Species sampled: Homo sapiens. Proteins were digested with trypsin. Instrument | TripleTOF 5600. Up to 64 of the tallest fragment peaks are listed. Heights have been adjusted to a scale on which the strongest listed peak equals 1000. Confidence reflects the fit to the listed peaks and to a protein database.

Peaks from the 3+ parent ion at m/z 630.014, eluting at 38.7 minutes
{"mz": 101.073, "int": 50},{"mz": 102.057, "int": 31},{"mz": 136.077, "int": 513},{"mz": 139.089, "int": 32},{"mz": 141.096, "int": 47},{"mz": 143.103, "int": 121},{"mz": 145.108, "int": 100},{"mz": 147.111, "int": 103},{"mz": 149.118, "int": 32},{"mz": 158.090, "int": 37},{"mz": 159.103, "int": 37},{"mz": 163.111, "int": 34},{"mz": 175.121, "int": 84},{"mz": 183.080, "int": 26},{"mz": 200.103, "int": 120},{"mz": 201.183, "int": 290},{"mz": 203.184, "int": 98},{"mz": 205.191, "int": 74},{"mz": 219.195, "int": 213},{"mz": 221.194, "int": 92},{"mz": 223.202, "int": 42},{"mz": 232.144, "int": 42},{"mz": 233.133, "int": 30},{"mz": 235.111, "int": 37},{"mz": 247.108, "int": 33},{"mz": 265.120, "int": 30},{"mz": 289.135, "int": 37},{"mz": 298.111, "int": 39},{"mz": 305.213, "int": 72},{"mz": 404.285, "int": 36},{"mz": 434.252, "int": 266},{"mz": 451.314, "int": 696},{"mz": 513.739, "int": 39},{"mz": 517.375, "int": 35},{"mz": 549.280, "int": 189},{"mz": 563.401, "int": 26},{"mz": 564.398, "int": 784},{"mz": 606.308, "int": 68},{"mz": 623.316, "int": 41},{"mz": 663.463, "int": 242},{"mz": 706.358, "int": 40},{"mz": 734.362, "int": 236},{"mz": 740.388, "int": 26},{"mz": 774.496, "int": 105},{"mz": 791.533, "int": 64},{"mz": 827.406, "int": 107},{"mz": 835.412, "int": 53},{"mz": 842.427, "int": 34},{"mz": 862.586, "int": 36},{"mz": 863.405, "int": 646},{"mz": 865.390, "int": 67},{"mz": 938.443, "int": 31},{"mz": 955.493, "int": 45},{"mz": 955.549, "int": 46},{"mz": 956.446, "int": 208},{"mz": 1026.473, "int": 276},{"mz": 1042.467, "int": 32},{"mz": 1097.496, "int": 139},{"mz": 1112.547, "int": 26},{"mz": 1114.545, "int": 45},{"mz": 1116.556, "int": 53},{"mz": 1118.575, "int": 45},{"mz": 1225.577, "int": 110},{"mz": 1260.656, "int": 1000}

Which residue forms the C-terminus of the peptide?
K, that is, lysine.

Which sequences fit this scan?
- [+304.2054]-EDGQEYAQVIK[+304.2054]	99%

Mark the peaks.
451.314  y1
564.398  y2
663.463  y3
791.533  y4
434.252  b1
549.280  b2
606.308  b3
734.362  b4
863.405  b5
1026.473  b6
1097.496  b7
1225.577  b8
774.496  y4-NH3
835.412  a5
200.103  internal AQ
136.077  imm Y
305.213  whole tag